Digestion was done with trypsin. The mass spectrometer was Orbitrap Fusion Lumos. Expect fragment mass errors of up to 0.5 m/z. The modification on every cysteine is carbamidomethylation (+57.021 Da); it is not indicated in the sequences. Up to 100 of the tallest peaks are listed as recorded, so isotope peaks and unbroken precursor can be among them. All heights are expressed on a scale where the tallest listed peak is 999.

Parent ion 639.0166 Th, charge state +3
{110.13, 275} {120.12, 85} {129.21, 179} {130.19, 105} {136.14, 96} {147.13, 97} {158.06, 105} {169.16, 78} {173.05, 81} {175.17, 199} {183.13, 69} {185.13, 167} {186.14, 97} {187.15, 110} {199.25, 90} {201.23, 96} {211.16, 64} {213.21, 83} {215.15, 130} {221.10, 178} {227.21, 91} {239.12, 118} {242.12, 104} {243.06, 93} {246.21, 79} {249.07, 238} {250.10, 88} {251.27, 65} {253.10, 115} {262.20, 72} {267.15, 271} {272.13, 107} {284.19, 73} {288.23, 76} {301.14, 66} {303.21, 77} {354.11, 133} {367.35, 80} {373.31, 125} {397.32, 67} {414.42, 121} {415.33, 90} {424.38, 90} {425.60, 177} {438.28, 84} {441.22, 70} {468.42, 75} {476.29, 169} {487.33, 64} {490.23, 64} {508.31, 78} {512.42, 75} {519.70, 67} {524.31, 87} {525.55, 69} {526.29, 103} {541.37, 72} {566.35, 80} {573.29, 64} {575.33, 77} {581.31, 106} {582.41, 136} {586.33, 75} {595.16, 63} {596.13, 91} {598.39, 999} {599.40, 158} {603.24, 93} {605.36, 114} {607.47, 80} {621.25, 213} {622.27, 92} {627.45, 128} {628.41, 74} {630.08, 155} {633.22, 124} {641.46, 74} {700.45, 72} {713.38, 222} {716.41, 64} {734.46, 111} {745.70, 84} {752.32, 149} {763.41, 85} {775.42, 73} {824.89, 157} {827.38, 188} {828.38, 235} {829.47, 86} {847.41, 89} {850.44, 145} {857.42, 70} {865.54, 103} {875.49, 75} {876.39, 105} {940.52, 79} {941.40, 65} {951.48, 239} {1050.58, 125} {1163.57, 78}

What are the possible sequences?
EHGTTLILVTHDPALAAR
Reliability: firm

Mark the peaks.
110.13 imm. H; 158.06 y1-NH3; 175.17 y1; 213.21 b4(2+); 239.12 a2; 246.21 y2; 249.07 b2-H2O; 267.15 b2; 476.29 y9(2+); 508.31 b5-H2O; 524.31 b10-H2O(2+); 526.29 b5 or y10(2+); 573.29 y11-H2O(2+); 581.31 y6-NH3 or b17(3+); 582.41 y11(2+); 598.39 y6; 599.40 y6+i; 633.22 parent-H2O(3+); 713.38 y7; 734.46 b14-H2O(2+) or b7-H2O; 752.32 b7; 824.89 y16(2+); 850.44 y8; 865.54 b8; 951.48 y9; 1050.58 y10; 1163.57 y11

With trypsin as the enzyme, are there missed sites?
None.

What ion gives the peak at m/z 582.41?
m/z 582.41 = y11(2+); the last 11 residues (LVTHDPALAAR), charge 2+.

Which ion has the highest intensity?
Identity of m/z 598.39: y6 - the last 6 residues (PALAAR), charge 1+.

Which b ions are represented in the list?
b2, b4, b7 and b8.